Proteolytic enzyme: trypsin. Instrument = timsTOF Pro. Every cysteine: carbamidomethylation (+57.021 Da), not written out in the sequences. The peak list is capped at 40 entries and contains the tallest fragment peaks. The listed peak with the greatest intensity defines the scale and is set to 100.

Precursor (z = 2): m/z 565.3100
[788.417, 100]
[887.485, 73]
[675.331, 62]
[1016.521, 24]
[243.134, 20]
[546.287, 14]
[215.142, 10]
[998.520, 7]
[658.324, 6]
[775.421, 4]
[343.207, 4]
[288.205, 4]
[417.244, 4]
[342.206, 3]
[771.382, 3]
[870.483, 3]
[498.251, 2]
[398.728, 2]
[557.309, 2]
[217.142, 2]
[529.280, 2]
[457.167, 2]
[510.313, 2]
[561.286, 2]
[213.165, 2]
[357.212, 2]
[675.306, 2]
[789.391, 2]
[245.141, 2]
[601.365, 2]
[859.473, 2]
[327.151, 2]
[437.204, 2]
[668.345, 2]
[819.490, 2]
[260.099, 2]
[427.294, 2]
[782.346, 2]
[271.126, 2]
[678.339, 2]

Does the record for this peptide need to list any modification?
None to report.

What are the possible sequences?
LEVIERNEK
Confidence: very likely, 90%

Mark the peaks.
{"a2": 215.142, "b2": 243.134, "b3": 342.206, "y4-NH3": 529.280, "y4": 546.287, "y5-NH3": 658.324, "y5": 675.331, "y6-NH3": 771.382, "y6": 788.417, "y7-NH3": 870.483, "y7": 887.485, "y8-H2O": 998.520, "y8": 1016.521}

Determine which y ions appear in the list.
y4, y5, y6, y7 and y8.

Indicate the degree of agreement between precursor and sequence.
The mass error is -7.5 ppm, as the calculated m/z is 565.3142.

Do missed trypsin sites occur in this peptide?
The sequence shows 1: after R6.